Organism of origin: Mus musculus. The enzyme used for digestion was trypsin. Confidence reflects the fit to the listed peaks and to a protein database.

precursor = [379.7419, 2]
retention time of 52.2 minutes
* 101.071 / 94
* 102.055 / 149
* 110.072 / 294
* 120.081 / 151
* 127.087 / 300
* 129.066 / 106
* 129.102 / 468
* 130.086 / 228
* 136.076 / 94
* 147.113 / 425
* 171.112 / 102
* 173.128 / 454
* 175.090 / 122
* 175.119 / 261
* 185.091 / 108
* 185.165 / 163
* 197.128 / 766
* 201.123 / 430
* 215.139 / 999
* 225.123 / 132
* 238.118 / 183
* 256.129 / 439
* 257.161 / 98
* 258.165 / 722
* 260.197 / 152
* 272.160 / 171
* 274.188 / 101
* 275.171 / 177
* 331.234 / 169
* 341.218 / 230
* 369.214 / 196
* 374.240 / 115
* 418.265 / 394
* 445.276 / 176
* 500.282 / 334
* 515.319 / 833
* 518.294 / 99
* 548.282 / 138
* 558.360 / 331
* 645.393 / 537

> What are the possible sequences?
LAVGSALK - probable, 90%; else ISLAVQK - unlikely, 5%

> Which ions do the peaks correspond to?
147.113 [y1], 260.197 [y2], 331.234 [y3], 418.265 [y4], 645.393 [y7], 341.218 [b4], 129.102 [y1-H2O], 130.086 [y1-NH3], 201.123 [y4-NH3 2+], 272.160 [int SAL]

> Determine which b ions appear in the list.
b4.

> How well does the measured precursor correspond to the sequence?
-0.7 ppm, based on a calculated m/z of 379.7422.